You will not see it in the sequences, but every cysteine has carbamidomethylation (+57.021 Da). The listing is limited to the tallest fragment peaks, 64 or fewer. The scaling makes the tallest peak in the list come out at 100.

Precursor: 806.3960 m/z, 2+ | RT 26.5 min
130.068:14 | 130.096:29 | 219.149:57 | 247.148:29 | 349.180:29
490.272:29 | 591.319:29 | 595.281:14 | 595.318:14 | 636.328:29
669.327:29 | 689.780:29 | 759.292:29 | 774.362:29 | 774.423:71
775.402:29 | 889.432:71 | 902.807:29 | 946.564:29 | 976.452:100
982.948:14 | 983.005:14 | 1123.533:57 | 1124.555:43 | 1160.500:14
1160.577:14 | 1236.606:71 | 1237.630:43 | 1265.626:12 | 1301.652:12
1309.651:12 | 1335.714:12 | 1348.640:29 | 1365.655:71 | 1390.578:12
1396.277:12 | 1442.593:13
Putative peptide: FVELFSDPNSELSK (0.90)
Mods: none
Elemental formula: C73H110N16O25
Theoretical neutral mass: 1610.7828 Da
Precursor mass error: -3.3 ppm
Backbone bonds with an ion: 5 of 13
Stretches of unproven order: F1-V2, D7-K14
Identified fragments:
y8	889.432
y9	976.452
y10	1123.533
y11	1236.606
y12	1365.655
b2	247.148
b5	636.328
y12-17	1348.640
a2	219.149

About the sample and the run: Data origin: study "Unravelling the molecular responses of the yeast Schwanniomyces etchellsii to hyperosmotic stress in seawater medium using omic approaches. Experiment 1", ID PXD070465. Experimental condition: organism: Schwanniomyces etchellsii; strain: CECT 11406; material: yeast cells. For digestion, trypsin was used. These spectra were measured on TripleTOF 6600+.